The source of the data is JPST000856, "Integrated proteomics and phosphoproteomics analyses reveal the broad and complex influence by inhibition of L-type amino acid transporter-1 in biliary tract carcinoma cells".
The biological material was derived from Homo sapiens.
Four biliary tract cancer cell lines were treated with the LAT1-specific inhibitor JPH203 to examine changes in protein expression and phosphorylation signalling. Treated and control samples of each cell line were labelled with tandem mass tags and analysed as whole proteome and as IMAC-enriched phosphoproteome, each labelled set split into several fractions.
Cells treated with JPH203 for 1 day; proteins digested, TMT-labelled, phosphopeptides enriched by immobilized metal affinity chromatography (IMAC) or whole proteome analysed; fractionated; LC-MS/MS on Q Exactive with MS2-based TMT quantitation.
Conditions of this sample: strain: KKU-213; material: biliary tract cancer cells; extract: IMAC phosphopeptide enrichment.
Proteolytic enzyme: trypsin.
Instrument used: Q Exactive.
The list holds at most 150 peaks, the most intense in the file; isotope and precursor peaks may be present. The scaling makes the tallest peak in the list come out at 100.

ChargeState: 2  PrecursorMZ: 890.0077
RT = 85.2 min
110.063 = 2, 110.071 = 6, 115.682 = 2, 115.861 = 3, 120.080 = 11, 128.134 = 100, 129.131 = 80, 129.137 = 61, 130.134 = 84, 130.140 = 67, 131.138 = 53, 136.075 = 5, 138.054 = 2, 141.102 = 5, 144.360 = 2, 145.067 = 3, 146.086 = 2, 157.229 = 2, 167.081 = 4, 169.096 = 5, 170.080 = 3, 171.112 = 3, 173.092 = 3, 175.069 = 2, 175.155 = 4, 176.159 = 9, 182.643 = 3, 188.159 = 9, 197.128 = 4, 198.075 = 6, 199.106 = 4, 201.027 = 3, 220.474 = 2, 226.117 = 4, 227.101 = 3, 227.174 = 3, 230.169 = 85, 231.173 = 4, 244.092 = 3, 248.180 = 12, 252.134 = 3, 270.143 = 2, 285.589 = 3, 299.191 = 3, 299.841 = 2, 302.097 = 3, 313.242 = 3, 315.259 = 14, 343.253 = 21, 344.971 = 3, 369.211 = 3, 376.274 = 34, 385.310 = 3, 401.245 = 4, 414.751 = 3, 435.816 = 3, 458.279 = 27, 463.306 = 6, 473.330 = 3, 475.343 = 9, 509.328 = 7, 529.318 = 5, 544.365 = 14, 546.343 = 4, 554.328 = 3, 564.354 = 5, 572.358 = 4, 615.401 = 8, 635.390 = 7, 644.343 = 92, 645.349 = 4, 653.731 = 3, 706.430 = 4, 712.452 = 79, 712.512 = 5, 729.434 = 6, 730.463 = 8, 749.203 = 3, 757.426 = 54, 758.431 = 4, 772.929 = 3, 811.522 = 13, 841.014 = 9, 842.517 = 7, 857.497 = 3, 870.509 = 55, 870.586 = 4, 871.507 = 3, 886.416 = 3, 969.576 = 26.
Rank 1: (tmt)-LDADLLVPAS(ph)VK(tmt)
Est. probability: 99%
Also possible: none in contention
Mods: a TMT 6/10/11-plex tag on the N-terminus, phosphorylation on S10 and a TMT 6/10/11-plex tag on K12 | Chemical formula: C72[13C]8H138N15[15N]2O25P | Precursor error: +0.7 ppm | Cleavages seen: 9 of 11 | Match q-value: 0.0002 | Protein match: PH-interacting protein (PHIP, Q8WWQ0) | Protein positions: 1725-1736 | Measured neutral mass: 1778.001 Da | Order not shown by the fragments: P8-S10
Assignments: 128.134 reporter ion, 129.131 reporter ion, 129.137 reporter ion, 130.134 reporter ion, 130.140 reporter ion, 131.138 reporter ion, 141.102 PA-28 internal, 169.096 PA internal, 197.128 VP internal, 227.174 LL internal, 230.169 intact tag, 231.173 intact tag iso1, 302.097 DAD internal, 315.259 a1, 343.253 b1, 376.274 y1, 458.279 b2, 475.343 y2, 529.318 b3, 544.365 y3-98, 615.401 y4-98, 644.343 b4, 645.349 b4 iso1, 712.452 y5-98, 729.434 a5, 757.426 b5, 758.431 b5 iso1, 811.522 y6-98, 841.014 parent-98(2+), 842.517 a6, 870.509 b6, 871.507 b6 iso1, 969.576 b7